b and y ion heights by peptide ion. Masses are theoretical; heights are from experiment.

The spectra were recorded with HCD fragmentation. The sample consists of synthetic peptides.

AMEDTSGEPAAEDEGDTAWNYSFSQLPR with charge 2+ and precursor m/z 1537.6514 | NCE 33
175.119 (I=46) y_1+
272.172 (I=100) y_2+
385.256 (I=21) y_3+
513.314 (I=19) y_4+
600.346 (I=66) y_5+
747.415 (I=19) y_6+
821.298 (I=22) b_8+
834.447 (I=81) y_7+
997.510 (I=63) y_8+
1111.553 (I=78) y_9+
1297.632 (I=71) y_10+
1368.670 (I=23) y_11+
1469.717 (I=24) y_12+

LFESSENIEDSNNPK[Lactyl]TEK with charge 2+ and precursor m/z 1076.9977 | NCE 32
147.113 (I=16) y_1+
261.160 (I=27) b_2+
276.155 (I=19) y_2+
377.203 (I=36) y_3+
390.202 (I=28) b_3+
477.234 (I=6) b_4+
564.266 (I=8) b_5+
577.319 (I=4) y_4+
674.372 (I=63) y_5+
693.309 (I=2) b_6+
788.415 (I=9) y_6+
795.368 (I=2) y_13++
807.352 (I=8) b_7+
902.458 (I=25) y_7+
920.436 (I=12) b_8+
989.490 (I=26) y_8+
1104.517 (I=44) y_9+
1233.559 (I=100) y_10+
1346.643 (I=23) y_11+
1460.686 (I=22) y_12+
1479.623 (I=2) b_13+
1589.729 (I=5) y_13+
1676.761 (I=7) y_14+

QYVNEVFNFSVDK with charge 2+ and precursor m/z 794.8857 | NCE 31
147.113 (I=36) y_1+
262.140 (I=51) y_2+
292.129 (I=52) b_2+
361.208 (I=29) y_3+
391.198 (I=42) b_3+
448.240 (I=76) y_4+
595.309 (I=50) y_5+
634.283 (I=6) b_5+
649.325 (I=2) y_11++
709.352 (I=50) y_6+
730.856 (I=4) y_12++
733.352 (I=18) b_6+
856.420 (I=100) y_7+
955.488 (I=74) y_8+
1084.531 (I=33) y_9+
1198.574 (I=27) y_10+
1228.563 (I=21) b_10+
1297.642 (I=42) y_11+